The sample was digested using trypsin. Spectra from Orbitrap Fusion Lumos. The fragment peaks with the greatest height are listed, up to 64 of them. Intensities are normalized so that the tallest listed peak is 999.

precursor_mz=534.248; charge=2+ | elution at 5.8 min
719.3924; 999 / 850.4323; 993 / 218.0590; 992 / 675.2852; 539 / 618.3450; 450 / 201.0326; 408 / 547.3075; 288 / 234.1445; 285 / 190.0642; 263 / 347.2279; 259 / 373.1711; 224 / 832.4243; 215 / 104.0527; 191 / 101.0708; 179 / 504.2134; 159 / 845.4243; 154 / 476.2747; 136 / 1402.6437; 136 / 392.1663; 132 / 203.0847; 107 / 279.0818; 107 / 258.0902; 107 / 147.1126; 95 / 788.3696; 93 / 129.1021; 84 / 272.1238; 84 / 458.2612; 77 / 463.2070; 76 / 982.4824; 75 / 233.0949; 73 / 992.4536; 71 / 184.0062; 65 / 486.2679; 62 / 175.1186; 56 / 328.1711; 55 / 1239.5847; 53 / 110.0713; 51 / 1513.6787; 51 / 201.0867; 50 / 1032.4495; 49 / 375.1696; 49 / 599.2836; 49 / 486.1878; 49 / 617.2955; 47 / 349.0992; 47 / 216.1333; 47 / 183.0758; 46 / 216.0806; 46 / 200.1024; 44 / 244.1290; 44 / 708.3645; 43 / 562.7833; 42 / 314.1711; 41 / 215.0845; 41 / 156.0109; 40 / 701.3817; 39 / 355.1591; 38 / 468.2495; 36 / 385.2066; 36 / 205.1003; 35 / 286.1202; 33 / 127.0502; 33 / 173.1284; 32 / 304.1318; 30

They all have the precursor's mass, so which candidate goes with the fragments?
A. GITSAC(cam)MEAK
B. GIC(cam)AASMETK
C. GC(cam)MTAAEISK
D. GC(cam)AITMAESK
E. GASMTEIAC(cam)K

Option: C; peptide: GC(cam)MTAAEISK.

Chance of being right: 99%
Peaks accounted for: {"104.05": "imm. M", "129.10": "y1-H2O", "147.11": "y1", "183.08": "int(AE-H2O)", "190.06": "a2", "201.09": "int(AE)", "205.10": "int(MT-CO)", "215.08": "int(MT-H2O)", "216.13": "y2-H2O", "218.06": "b2", "233.09": "int(MT)", "234.14": "y2", "244.13": "int(TAA)", "272.12": "int(AAE)", "286.12": "int(MTA-H2O)", "304.13": "int(MTA)", "314.17": "int(AEI)", "347.23": "y3", "349.10": "b3", "373.17": "int(TAAE)", "375.17": "int(MTAA)", "385.21": "int(AAEI)", "458.26": "y4-H2O", "476.27": "y4", "547.31": "y5", "618.35": "y6", "701.38": "y7-H2O", "719.39": "y7", "832.42": "y8-H2O", "850.43": "y8", "992.45": "y9-H2O"}